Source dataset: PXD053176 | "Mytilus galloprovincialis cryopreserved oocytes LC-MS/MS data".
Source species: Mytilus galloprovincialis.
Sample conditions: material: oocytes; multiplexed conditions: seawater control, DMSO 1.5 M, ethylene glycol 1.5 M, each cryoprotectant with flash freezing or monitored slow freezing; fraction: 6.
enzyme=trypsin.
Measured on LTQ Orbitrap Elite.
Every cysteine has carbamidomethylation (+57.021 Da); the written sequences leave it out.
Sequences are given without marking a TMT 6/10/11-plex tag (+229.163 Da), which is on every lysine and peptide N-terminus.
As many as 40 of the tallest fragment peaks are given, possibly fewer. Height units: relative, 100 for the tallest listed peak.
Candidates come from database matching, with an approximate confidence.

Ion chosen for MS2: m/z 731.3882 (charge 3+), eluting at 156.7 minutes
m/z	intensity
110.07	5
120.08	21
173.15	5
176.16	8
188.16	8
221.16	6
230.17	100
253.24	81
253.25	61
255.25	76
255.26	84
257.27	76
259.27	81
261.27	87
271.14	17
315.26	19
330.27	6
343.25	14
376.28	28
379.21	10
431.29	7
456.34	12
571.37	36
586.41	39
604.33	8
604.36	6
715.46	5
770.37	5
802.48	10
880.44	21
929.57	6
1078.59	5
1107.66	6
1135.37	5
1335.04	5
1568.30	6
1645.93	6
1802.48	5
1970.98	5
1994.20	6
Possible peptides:
- MAATFEYEGVIFNNK - probable
Mods: only the fixed ones | Theoretical neutral mass: 2191.1389 Da | Error: +1.8 ppm | Cleavages seen: 4 of 14 | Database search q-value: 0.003 | Protein match: Vitellogenin domain-containing protein (MGAL_10B060088, A0A8B6F476) | Position in protein: 2881-2895 | Species: Mytilus galloprovincialis | Measured neutral mass: 2191.143 Da | Residues whose order the peaks leave open: M1-T4, F5-E6, Y7-F12
Assigned peaks: cleaved tag 230.17 | y1 376.28 | immonium F 120.08 | b6 880.44 | b4 604.33 | y3 604.36